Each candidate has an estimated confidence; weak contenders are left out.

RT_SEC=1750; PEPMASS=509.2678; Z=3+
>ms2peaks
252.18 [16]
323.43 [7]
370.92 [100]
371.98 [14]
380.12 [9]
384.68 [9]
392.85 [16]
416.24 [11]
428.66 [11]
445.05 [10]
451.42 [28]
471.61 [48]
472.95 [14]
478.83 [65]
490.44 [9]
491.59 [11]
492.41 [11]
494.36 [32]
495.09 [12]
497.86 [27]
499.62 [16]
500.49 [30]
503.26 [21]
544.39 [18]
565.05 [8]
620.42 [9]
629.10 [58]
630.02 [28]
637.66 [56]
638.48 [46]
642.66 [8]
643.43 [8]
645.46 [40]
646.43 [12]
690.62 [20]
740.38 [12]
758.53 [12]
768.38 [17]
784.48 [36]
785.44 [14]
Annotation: 416.24 [y3 +IRK], 544.39 [y4 +Q], 645.46 [y5 +T], 323.43 [y5++], 758.53 [y6 +L], 637.66 [y10++], 471.61 [y11+++ +H], 252.18 [b2 +[+57.0215]-GH], 768.38 [b6], 384.68 [b6++], 690.62 [b11++], 565.05 [y9-H2O++], 380.12 [y6++ or b3], 646.43 [y5 M+1]
Putative peptide: [+57.0215]-GHQQEMLTQIRK (prob. 70%)
Observed mass: 1524.782 Da

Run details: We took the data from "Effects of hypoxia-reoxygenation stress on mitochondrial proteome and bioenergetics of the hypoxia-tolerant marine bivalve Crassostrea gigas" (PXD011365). The sample originates from Magallana gigas. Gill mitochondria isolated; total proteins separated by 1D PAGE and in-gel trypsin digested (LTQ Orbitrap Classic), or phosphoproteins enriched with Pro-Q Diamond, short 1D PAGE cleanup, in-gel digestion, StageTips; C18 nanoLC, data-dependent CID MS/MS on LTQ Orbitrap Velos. Recorded for this sample: material: gill mitochondria; extract: phosphoprotein-enriched mitochondrial proteins. The digesting enzyme was trypsin. Ions fragmented via CID. Fragment masses are of low resolution, good to about 0.5 m/z.